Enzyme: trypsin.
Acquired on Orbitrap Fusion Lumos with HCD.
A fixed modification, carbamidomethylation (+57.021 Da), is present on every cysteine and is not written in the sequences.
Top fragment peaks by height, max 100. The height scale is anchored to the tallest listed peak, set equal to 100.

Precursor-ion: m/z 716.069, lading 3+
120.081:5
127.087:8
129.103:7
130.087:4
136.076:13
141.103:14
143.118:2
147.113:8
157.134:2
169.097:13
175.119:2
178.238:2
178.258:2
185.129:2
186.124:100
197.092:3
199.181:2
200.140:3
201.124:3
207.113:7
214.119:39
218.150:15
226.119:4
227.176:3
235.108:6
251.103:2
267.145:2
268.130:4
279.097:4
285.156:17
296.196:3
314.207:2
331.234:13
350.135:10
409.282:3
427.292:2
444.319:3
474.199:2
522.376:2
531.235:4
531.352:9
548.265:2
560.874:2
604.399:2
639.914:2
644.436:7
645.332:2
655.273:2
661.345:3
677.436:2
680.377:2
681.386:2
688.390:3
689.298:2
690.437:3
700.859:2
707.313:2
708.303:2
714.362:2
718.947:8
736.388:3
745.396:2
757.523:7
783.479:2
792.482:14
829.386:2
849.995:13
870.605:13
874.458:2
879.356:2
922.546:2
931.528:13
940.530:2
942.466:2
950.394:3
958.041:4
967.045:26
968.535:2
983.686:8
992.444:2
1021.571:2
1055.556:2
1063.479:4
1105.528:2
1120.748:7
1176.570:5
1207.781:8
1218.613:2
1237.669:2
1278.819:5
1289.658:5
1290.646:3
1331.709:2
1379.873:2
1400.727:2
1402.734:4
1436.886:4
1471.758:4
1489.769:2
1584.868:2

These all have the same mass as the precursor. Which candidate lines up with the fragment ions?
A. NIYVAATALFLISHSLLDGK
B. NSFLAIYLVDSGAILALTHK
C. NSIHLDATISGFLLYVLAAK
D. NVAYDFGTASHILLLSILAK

D
Compare the matched b and y ions: 1 for A, 2 for B, 2 for C and 25 for D.

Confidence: 0.99
Ion assignments: a2 (186.124), b2 (214.119), y18²⁺ (967.045), b3 (285.156), y2 (218.150), y15²⁺ (792.482), y17²⁺ (931.528), y16²⁺ (849.995), imm. Y (136.076), y3 (331.234), y8 (870.605), int(AYD) (350.135), y5 (531.352), y1 (147.113), y9 (983.686), y11 (1207.781), y14²⁺ (718.947), int(AY-CO) (207.113), y6 (644.436), y7 (757.523), y10 (1120.748), y1-H2O (129.103), int(AY) (235.108), y12 (1278.819), imm. F (120.081), y1-NH3 (130.087), b3-NH3 (268.130), y18-H2O²⁺ (958.041), int(YD) (279.097), y14 (1436.886), b2-NH3 (197.092), y13²⁺ (690.437), y2-H2O (200.140), y4 (444.319), y2-NH3 (201.124), int(IL) (227.176), int(IL-CO) (199.181), y3-NH3 (314.207), y10²⁺ (560.874), y15-H2O²⁺ (783.479), int(YD-CO) (251.103), int(LA) (185.129), y12²⁺ (639.914), b3-H2O (267.145), y13 (1379.873), y11²⁺ (604.399), y4-NH3 (427.292), int(LA-CO) (157.134)